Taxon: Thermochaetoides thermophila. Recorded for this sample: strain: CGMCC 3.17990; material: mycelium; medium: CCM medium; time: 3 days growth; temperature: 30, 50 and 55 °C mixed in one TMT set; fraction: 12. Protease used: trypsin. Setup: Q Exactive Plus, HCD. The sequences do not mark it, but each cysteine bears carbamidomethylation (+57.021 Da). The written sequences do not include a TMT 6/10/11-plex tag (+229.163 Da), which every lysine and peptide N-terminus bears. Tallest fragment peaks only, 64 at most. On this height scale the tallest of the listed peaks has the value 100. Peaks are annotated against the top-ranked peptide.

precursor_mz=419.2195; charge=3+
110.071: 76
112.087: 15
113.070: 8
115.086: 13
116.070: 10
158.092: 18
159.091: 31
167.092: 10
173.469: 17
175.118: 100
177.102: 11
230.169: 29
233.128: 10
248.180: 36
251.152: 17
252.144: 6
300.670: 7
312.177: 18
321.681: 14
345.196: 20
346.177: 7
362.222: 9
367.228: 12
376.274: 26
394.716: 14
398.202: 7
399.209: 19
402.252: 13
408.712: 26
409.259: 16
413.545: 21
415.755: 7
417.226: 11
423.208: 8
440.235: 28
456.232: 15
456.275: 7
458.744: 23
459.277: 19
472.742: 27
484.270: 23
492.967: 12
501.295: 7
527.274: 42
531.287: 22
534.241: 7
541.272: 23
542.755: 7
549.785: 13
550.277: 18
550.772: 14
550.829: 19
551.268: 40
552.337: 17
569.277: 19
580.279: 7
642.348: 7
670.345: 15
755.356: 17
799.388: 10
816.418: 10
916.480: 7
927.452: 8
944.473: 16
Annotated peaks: y1 +R = 175.118, y2 +H = 312.177, y3 +Q = 440.235, y4 +E = 569.277, y5 +W = 755.356, y6++ +R = 456.232, b1 +D = 345.196, b2 +R = 501.295, b2++ = 251.152, b4 +WE = 816.418, b4++ = 408.712, b5 +Q = 944.473, b5++ = 472.742, b6++ +H = 541.272, y1-NH3 = 158.092, y3-NH3 = 423.208, y4-H2O = 551.268, b2-NH3 = 484.270, b3-NH3 = 670.345, b4-NH3 = 799.388, b5-NH3 = 927.452, a5 = 916.480, precursor-NH3+++ = 413.545, imm(H) = 110.071, imm(R-NH3) = 112.087, imm(W) = 159.091, cleaved tag = 230.169
Interpretation: DRWEQHR
How sure: 0.99
Modified residues: only the fixed ones; Molecular formula: C51[13C]4H83N18[15N]O15; Mass error: -4.3 ppm; Share of listed intensity explained: 55%; Protein: L-asparaginase-like protein (CTHT_0041660, G0SAB3)